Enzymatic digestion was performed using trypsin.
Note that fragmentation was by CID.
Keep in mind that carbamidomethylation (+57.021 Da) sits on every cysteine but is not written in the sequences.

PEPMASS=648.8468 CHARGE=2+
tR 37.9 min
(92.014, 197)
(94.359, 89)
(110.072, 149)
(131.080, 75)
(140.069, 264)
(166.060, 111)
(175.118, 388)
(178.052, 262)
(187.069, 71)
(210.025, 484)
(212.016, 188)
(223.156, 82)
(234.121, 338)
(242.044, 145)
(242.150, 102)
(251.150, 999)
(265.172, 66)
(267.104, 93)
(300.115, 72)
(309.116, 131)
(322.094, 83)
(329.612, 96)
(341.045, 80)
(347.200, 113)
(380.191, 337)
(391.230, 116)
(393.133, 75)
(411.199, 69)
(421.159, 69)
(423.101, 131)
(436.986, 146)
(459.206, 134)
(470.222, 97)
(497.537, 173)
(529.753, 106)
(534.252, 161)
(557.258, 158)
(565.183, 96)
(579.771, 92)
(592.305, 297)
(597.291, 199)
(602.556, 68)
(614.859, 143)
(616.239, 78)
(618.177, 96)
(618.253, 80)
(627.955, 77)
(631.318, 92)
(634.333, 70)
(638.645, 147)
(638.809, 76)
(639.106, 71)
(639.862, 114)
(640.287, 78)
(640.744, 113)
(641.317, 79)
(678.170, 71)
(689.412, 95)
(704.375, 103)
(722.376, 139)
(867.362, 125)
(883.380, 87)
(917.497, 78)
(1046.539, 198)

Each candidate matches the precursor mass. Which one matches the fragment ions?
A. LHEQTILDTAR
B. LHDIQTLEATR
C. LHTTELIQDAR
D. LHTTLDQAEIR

A

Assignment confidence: very high
Peak annotations: 110.072 = Imm-H; 175.118 = y1; 223.156 = a2; 251.150 = b2; 347.200 = y3; 380.191 = b3; 592.305 = y10^2; 704.375 = b6-H2O; 722.376 = b6; 917.497 = y8; 1046.539 = y9